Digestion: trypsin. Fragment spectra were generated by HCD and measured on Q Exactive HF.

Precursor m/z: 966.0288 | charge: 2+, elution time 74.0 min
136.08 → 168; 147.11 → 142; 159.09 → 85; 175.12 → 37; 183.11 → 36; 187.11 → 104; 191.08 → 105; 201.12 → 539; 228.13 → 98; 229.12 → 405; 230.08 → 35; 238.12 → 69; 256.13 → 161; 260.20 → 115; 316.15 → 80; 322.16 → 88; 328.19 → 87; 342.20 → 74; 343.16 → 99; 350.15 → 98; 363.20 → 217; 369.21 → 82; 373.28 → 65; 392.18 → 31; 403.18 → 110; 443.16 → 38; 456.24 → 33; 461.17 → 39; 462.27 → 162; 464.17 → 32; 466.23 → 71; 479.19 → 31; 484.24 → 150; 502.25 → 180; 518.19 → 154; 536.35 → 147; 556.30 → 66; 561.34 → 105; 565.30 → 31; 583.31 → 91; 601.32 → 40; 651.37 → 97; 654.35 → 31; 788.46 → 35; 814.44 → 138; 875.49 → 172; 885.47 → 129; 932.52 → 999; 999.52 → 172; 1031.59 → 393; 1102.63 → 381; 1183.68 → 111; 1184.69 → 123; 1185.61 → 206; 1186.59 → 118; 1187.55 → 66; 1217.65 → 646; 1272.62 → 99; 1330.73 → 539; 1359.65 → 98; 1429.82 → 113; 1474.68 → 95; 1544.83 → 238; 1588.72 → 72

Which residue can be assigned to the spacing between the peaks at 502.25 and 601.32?
Between the peaks lies a gap of 99.07, matching valine (V), for which the residue mass is 99.07.

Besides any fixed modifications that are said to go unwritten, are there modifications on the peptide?
None.

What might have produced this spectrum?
{"VSSIDVLDAVGSNIVVSTR": "99%"}

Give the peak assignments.
y1: 175.12
internal-SI-H2O: 183.11
b2: 187.11
internal-SI: 201.12
internal-NI: 228.13
b3-H2O: 256.13
internal-SID: 316.15
internal-IDV: 328.19
internal-DAVG: 343.16
y3: 363.20
b4-H2O: 369.21
internal-SSID: 403.18
y4: 462.27
b5-H2O: 484.24
b5: 502.25
y5: 561.34
b6-H2O: 583.31
b6: 601.32
y7: 788.46
y8: 875.49
y9: 932.52
b10: 999.52
y10: 1031.59
y11: 1102.63
y12: 1217.65
y13: 1330.73
y15: 1544.83
Probably mixed in: DILNDSSWNAYDYIIK [z=2] - y1 147.11, b2 229.12, y2 260.20, b3 342.20, y3 373.28, b4 456.24, y4 536.35, y5 651.37, y6 814.44, y7 885.47, y10 1272.62, y11 1359.65, y12 1474.68